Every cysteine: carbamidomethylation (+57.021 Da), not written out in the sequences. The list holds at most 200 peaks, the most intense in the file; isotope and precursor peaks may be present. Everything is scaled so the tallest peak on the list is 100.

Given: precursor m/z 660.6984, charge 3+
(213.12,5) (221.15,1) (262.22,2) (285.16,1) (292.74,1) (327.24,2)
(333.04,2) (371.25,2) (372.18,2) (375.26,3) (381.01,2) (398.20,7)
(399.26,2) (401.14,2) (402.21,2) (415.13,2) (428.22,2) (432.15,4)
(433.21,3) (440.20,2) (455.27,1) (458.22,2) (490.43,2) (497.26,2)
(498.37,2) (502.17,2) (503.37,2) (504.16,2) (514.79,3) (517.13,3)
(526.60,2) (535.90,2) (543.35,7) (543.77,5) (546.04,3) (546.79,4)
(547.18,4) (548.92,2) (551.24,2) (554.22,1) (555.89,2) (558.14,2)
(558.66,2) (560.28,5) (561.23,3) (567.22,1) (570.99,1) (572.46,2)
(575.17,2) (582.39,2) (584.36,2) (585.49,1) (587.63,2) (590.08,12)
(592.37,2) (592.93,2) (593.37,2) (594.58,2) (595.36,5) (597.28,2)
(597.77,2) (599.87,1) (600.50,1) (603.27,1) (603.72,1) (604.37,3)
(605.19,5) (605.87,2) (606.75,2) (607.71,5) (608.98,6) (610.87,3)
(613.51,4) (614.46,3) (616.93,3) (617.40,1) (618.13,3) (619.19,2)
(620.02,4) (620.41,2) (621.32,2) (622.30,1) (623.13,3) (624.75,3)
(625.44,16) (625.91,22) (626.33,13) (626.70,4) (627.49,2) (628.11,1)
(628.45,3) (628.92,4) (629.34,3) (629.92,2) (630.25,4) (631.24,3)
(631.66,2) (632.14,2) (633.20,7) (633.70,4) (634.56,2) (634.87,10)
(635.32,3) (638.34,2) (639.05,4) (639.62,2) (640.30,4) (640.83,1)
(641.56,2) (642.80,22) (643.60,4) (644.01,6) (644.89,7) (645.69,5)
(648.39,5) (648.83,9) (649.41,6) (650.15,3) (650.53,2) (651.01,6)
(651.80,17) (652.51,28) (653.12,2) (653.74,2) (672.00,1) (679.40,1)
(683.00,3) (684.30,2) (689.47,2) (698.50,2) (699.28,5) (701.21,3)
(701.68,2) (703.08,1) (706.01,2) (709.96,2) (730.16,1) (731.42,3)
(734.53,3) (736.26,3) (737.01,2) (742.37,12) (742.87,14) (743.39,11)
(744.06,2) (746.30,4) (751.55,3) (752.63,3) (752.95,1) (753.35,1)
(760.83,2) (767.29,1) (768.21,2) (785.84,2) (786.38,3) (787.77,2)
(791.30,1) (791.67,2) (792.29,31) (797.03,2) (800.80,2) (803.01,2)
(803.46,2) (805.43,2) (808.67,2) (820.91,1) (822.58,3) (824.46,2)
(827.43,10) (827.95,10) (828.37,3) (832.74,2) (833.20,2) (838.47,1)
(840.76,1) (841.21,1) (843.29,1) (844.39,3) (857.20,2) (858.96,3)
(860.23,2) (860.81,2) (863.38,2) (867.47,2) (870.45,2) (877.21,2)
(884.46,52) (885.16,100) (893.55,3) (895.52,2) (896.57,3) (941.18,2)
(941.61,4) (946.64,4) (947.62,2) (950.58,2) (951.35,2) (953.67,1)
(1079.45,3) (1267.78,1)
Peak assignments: 884.46 y17 2+, 792.29 y15 2+, 742.87 y14 2+, 827.43 y16 2+, 398.20 b4, 213.12 b2, 327.24 b3, 895.52 b9, 399.26 b4 isotope, 497.26 b5, 502.17 y4
Proposed peptide: VINAVSVIVGPKEGDTPER
Conf.: 99%
Alternative assignments: none in contention
PTMs: none
Formula: C86H146N24O29
Calculated monoisotopic mass: 1979.0688 Da
Error: +2.3 ppm
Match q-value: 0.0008
Measured neutral mass: 1979.073 Da
Order taken from the database: V1-I2, S6-V9, G10-D15, T16-R19

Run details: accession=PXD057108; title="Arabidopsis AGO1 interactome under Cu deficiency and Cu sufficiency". Derived from Arabidopsis thaliana. The study searches for proteins interacting with ARGONAUTE 1 (AGO1) in Arabidopsis seedlings grown under copper deficiency or copper sufficiency. Twin-Strep-tagged AGO1 complexes from independent transgenic lines were affinity purified and identified by tandem MS, with a TST-GFP line as a control for nonspecific binding. Sample conditions: strain: Col-0; material: seedlings; time: 12 days growth; extract: Strep-Tactin affinity purification of TST-AGO1 complexes. The digest was prepared with trypsin. Which instrument and fragmentation? Orbitrap Fusion and CID. Fragment m/z values are accurate only to about 0.5.